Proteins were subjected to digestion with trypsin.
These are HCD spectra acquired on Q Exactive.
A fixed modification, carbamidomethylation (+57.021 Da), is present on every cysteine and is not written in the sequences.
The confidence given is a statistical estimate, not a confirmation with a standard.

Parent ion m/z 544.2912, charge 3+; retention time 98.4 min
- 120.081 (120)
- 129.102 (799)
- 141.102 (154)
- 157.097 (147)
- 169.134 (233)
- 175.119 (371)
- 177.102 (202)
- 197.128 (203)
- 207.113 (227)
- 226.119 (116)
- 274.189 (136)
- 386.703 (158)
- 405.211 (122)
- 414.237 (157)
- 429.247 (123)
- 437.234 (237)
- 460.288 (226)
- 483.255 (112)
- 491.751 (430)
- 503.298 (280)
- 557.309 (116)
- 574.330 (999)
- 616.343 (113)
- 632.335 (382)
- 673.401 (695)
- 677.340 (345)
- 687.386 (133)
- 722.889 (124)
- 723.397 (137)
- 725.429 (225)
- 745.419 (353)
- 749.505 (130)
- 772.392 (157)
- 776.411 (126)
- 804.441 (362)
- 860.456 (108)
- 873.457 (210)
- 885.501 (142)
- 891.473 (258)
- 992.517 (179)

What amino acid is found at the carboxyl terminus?
Arginine, R.

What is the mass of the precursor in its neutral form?
In daltons, 1629.852, from (m/z − 1.00728) × 3.

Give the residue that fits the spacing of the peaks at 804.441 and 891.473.
The two peaks differ by 87.032; this matches serine (S), residue mass 87.032.

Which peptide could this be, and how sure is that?
#1 GVKEPQTSMVNSVVR (confidence 99%)

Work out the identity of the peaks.
175.119 = y1 | 274.189 = y2 | 460.288 = y4 | 574.330 = y5 | 673.401 = y6 | 804.441 = y7 | 891.473 = y8 | 992.517 = y9 | 157.097 = b2 | 414.237 = b4 | 557.309 = y5-17 | 873.457 = y8-18 | 437.234 = y8-18(2+) | 405.211 = b8-18(2+) | 129.102 = a2 | 226.119 = internal PQ | 483.255 = internal KEPQ

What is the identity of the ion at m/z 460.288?
The peak at m/z 460.288 is y4: the last 4 residues (SVVR), charge 1+.

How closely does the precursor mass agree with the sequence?
The expected m/z is 544.2909, making the error +0.6 ppm.